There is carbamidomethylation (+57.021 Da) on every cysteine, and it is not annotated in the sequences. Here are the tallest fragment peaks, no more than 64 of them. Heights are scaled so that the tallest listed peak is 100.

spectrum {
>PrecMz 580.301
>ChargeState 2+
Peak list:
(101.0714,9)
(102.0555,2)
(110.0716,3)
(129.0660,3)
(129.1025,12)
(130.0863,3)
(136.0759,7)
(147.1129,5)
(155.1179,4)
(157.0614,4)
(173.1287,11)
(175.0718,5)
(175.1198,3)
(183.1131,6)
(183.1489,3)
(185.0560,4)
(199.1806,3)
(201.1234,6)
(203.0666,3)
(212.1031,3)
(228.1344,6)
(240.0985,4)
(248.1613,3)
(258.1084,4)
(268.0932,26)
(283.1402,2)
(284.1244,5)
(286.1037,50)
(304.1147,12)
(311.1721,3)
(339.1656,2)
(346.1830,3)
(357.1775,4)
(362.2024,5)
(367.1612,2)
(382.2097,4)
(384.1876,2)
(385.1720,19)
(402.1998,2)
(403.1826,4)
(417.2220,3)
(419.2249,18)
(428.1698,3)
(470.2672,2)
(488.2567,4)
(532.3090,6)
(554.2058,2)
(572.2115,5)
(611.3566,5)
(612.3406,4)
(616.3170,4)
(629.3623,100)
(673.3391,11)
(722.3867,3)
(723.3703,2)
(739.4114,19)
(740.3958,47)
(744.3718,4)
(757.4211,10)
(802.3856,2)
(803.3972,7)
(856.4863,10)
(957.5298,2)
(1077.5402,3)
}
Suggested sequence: DSTVQPLGNTK [secure]
Elemental formula: C48H82N14O19; Intensity explained: 74%; Bonds covered: 9 of 10; Precursor neutral mass: 1158.587 Da
Identified fragments: 101.0714 [imm(Q)]; 129.1025 [y1-H2O]; 130.0863 [y1-NH3]; 147.1129 [y1]; 173.1287 [int. TV-CO]; 175.0718 [a2]; 183.1131 [int. TV-H2O]; 185.0560 [b2-H2O]; 201.1234 [int. TV]; 203.0666 [b2]; 228.1344 [int. VQ]; 248.1613 [y2]; 286.1037 [b3-H2O]; 304.1147 [b3]; 362.2024 [y3]; 382.2097 [int. PLGN]; 385.1720 [b4-H2O]; 402.1998 [y4-NH3]; 403.1826 [b4]; 419.2249 [y4]; 470.2672 [y9-H2O^2]; 532.3090 [y5]; 611.3566 [y6-H2O]; 612.3406 [y6-NH3]; 629.3623 [y6]; 723.3703 [b7-H2O]; 739.4114 [y7-H2O]; 740.3958 [y7-NH3]; 757.4211 [y7]; 856.4863 [y8]; 957.5298 [y9]

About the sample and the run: Sampled organism(s): Trypanosoma brucei. Experimental condition: material: cells; time: bloodstream form. The sample was digested using trypsin. The instrument used was Q Exactive. Charge deconvolution was applied to those fragments whose charge was readable.